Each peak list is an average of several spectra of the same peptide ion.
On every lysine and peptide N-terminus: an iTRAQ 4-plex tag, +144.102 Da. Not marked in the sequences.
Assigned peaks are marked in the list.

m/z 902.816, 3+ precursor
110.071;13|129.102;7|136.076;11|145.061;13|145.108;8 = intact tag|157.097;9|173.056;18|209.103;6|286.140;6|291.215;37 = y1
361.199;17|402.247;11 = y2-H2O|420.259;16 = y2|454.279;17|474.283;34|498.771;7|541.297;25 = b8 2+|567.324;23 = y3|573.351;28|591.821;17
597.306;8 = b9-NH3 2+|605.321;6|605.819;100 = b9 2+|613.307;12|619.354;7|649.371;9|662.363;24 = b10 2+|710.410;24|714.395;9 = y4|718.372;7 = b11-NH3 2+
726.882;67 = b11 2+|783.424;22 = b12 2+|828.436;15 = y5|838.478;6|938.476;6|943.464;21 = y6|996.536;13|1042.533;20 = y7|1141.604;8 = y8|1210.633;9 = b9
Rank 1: NLRPVNENEIELVVDNFFEK
Posterior probability: 99%
Chemical formula: C116[13C]6H192N30[15N]2O37 | Intensity explained: 60% | Backbone bonds with an ion: 12 of 19 | Stretches of unproven order: N1-N8

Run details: In terms of species, the sample is from Plasmodium falciparum. Fragmented by HCD.